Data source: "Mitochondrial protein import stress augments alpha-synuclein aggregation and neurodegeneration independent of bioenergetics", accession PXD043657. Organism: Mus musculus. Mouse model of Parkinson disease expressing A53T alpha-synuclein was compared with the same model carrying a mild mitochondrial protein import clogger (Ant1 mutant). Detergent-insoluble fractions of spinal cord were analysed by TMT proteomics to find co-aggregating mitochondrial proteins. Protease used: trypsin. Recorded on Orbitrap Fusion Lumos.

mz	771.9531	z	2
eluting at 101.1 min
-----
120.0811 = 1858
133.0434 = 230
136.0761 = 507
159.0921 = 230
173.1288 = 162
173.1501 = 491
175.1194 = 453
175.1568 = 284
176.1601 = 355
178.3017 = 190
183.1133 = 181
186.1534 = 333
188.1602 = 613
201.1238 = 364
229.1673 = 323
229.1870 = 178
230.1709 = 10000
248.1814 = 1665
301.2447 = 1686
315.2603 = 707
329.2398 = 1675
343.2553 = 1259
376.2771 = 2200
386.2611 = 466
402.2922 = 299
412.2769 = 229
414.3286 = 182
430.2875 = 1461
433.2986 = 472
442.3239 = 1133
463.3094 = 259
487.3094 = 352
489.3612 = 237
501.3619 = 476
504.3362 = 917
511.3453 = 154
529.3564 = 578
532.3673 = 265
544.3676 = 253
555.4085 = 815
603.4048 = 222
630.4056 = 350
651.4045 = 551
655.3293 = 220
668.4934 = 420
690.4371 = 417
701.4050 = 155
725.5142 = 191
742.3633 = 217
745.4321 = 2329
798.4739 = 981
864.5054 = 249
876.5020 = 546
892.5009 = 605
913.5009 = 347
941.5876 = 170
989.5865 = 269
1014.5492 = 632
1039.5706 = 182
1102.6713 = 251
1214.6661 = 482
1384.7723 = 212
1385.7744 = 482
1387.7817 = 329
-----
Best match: [+229.1629]-VTVTDFFQK[+229.1629] (prob. 99%)
Mods: a TMT 6/10/11-plex tag on the N-terminus and a TMT 6/10/11-plex tag on K9; Molecular formula: C67[13C]8H117N13[15N]2O19; Calculated monoisotopic mass: 1541.8859 Da; Bonds covered: 8 of 8; Protein: Rhophilin-2 (Rhpn2, Q8BWR8); Protein positions: 490-498; Species: Mus musculus; Residues the ladder does not order: none
Explained peaks:
- 120.0811: imm(F)
- 173.1288: int TV-CO
- 183.1133: int TV-H2O
- 201.1238: int TV
- 230.1709: whole tag
- 301.2447: a1
- 329.2398: b1
- 376.2771: y1
- 402.2922: a2
- 412.2769: b2-H2O
- 430.2875: b2
- 487.3094: y2-NH3
- 501.3619: a3
- 504.3362: y2
- 511.3453: b3-H2O
- 529.3564: b3
- 630.4056: b4
- 651.4045: y3
- 745.4321: b5
- 798.4739: y4
- 864.5054: a6
- 892.5009: b6
- 913.5009: y5
- 1014.5492: y6
- 1039.5706: b7
- 1214.6661: y8
Probably mixed in: [+229.1629]-LVLLGESAVGK[+229.1629], charge 2, m/z 772.50; its peaks: y2 433.2986, b2 442.3239, y3 532.3673, b3 555.4085, y4 603.4048, b4 668.4934, y5 690.4371, b5 725.5142, y7 876.5020, b7 941.5876, y8 989.5865, y9 1102.6713